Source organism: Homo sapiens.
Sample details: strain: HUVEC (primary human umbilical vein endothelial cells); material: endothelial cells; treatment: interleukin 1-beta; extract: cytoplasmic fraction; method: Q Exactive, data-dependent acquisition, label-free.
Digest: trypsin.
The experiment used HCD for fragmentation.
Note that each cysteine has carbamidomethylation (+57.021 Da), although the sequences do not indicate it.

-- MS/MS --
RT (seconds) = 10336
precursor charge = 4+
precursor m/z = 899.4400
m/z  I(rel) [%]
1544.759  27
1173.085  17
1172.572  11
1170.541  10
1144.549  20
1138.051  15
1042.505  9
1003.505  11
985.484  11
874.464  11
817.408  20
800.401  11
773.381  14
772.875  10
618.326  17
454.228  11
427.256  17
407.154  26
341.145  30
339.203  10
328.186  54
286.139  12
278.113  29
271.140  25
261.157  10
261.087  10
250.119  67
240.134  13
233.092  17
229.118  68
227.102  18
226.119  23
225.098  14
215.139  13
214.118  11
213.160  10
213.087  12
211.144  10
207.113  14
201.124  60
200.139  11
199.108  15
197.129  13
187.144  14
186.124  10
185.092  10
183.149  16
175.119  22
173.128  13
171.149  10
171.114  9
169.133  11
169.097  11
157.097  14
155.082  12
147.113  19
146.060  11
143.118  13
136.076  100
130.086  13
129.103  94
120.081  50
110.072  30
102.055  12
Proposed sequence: DLVVAYGTTENSPVTFAHFPEDTVEQKAESVGR as its M+1 isotope (medium); or DLVVAYGTTEN(deam)SPVTFAHFPEDTVEQKAESVGR (very low)
The 1 Da shift has two readings: isotope or deamidation.
From protein: Medium-chain acyl-CoA ligase ACSF2, mitochondrial (ACSF2, Q96CM8)
Protein's organism: Homo sapiens
Explained peaks under the best match:
  102.055 immonium E
  110.072 immonium H
  120.081 immonium F
  136.076 immonium Y
  175.119 y1
  201.124 a2
  229.118 b2
  328.186 b3
  427.256 b4
  618.326 y6
  772.875 y14++
  773.381 y14++ M+1
  874.464 y8
  1003.505 y9
  1172.572 y21++
  1544.759 y14